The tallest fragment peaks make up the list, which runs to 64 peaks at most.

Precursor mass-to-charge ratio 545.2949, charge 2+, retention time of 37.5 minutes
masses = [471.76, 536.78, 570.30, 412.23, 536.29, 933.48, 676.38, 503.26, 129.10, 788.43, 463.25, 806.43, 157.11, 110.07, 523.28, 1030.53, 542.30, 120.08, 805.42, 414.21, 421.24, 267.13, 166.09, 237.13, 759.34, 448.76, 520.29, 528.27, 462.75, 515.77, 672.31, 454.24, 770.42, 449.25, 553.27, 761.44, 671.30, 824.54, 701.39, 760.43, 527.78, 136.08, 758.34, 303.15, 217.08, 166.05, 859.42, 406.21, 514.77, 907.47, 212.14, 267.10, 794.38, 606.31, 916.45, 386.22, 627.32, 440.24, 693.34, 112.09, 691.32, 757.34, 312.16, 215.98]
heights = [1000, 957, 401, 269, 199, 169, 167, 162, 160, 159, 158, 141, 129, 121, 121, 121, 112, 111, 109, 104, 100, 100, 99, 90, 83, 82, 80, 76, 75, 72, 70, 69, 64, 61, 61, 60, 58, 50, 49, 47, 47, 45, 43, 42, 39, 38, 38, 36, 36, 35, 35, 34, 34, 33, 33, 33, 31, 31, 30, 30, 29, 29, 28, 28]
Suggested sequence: RQEGVPRTF
Posterior probability: 99%
Lower-ranked matches: none found
Mods: none; Monoisotopic mass: 1088.5727 Da; Error: +2.3 ppm; Share of listed intensity explained: 50%; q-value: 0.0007
Interpreted peaks:
* 112.09 = immonium R-NH3
* 120.08 = immonium F
* 166.09 = y_1
* 267.13 = y_2
* 386.22 = a_3
* 406.21 = y_3-NH3
* 412.23 = b_7 2+
* 414.21 = b_3
* 454.24 = b_8-NH3 2+
* 462.75 = b_8 2+
* 503.26 = y_4-NH3
* 520.29 = y_4
* 536.29 = parent-H2O 2+
* 536.78 = parent-NH3 2+
* 542.30 = a_5
* 553.27 = b_5-NH3
* 570.30 = b_5
* 676.38 = y_6
* 805.42 = y_7
* 806.43 = b_7-NH3
* 907.47 = b_8-NH3
* 916.45 = y_8-NH3
* 933.48 = y_8

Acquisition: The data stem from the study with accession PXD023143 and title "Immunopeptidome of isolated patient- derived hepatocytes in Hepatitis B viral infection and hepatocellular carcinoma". Organism: Homo sapiens. Sample details: extract: HLA-I bound peptides (immunoprecipitation). The analysis was done without digesting the sample with a protease. MS instrument: Orbitrap Fusion Lumos | fragmentation: HCD.